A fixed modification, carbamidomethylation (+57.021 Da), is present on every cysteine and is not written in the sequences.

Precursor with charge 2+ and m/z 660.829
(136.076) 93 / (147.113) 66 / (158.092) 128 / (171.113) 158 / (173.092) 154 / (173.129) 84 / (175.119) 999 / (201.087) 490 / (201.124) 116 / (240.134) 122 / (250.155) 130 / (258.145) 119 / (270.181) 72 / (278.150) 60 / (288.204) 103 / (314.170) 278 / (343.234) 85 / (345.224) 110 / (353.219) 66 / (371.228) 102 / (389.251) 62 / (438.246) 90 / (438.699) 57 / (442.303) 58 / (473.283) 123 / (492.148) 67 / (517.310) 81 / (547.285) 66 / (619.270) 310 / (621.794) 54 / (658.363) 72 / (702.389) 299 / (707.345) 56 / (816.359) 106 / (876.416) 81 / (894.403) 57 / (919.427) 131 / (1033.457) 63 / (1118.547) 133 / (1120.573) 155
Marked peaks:
175.119: y1
201.087: b2
619.270: b6
702.389: y7
314.170: b3
1120.573: y11
173.092: a2
919.427: y9-NH3
158.092: y1-NH3
288.204: y2
517.310: y5
1033.457: b11
389.251: y3
Best hit: AELAPDGQGATLR with a sodium ion in place of a proton (+21.982 Da) (unlocalised)
Confidence: very likely, 90%
Neutral mass: 1319.643 Da

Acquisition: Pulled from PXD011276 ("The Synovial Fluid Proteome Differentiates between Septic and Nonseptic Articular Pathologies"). Organism(s): Equus caballus. Sample details: material: synovial fluid; health: osteochondrosis; extract: ProteoMiner low-abundance protein enrichment, on-bead tryptic digest. Cleavage enzyme: trypsin. These spectra were measured on Q Exactive.